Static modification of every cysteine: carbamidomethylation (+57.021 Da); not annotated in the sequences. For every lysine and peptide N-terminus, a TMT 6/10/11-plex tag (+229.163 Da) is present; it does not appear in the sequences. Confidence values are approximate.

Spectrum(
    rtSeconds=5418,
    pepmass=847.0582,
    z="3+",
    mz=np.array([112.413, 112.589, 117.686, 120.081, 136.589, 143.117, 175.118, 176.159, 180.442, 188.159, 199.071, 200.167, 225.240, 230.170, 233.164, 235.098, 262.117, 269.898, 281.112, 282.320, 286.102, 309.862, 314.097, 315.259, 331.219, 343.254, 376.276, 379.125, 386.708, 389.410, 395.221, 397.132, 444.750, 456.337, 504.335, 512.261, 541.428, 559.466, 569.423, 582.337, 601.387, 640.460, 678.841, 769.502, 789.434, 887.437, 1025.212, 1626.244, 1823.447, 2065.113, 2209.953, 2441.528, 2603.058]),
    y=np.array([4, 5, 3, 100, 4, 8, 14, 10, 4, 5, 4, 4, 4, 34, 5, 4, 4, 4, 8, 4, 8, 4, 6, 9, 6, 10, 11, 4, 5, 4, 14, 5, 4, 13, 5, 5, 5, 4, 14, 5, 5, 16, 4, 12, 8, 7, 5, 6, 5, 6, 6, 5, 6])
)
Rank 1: LLLAEDS[Phospho]EEEVDFLS[Phospho]ERR 90%
Modifications: phosphorylation on S7 and phosphorylation on S15
Elemental formula: C100[13C]4H170N25[15N]O43P2
Precursor mass error: +1.3 ppm
Explained intensity: 55%
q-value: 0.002
From protein: Mediator of DNA damage checkpoint protein 1 (MDC1, Q14676)
Protein positions: 162-179
Taxon: Homo sapiens
Observed mass: 2538.153 Da
Order not shown by the fragments: D6-E16
Fragment annotation:
  175.118 y1
  331.219 y2
  343.254 b1
  456.337 b2
  569.423 b3
  640.460 b4
  769.502 b5
  789.434 y6-H3PO4
  395.221 y6-H3PO4++
  315.259 a1
  541.428 a3
  120.081 F immonium
  230.170 tag ion

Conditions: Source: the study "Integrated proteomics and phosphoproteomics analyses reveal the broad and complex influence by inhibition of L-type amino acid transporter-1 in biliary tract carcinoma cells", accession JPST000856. The sample under study is from Homo sapiens. Recorded for this sample: strain: KKU-100; material: biliary tract cancer cells; extract: IMAC phosphopeptide enrichment. Proteins were digested with trypsin. The mass spectrometer was Q Exactive.